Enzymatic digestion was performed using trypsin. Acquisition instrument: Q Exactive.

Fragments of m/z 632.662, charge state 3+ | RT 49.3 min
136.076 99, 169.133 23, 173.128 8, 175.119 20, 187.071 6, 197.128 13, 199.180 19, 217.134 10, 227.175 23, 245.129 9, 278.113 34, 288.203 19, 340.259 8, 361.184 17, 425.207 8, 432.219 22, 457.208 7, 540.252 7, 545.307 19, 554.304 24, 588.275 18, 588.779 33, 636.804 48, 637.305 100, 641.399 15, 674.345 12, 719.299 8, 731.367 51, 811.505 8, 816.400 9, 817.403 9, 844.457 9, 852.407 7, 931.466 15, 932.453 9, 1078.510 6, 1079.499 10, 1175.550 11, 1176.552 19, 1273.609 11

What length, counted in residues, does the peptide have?
It has 18 residues.

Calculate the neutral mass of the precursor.
The value is 1894.964 Da, the product of (m/z − 1.00728) and 3.

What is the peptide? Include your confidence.
KMLFGMGSLSLGELAGER, confident

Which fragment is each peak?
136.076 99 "?", 169.133 23 "?", 173.128 8 "?", 175.119 20 "y1", 187.071 6 "?", 197.128 13 "?", 199.180 19 "?", 217.134 10 "?", 227.175 23 "?", 245.129 9 "?", 278.113 34 "?", 288.203 19 "?", 340.259 8 "?", 361.184 17 "y3", 425.207 8 "?", 432.219 22 "y4", 457.208 7 "?", 540.252 7 "?", 545.307 19 "y5", 554.304 24 "?", 588.275 18 "?", 588.779 33 "?", 636.804 48 "?", 637.305 100 "?", 641.399 15 "?", 674.345 12 "y6", 719.299 8 "?", 731.367 51 "y7", 811.505 8 "?", 816.400 9 "?", 817.403 9 "?", 844.457 9 "y8", 852.407 7 "b8", 931.466 15 "?", 932.453 9 "?", 1078.510 6 "?", 1079.499 10 "?", 1175.550 11 "?", 1176.552 19 "?", 1273.609 11 "?"

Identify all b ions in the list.
b8.

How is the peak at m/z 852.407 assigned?
m/z 852.407 is b8: the first 8 residues (KMLFGMGS), charge 1+.

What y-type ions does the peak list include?
y1, y3, y4, y5, y6, y7 and y8.

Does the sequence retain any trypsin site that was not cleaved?
Missed cleavages: 1; C-terminal to K1.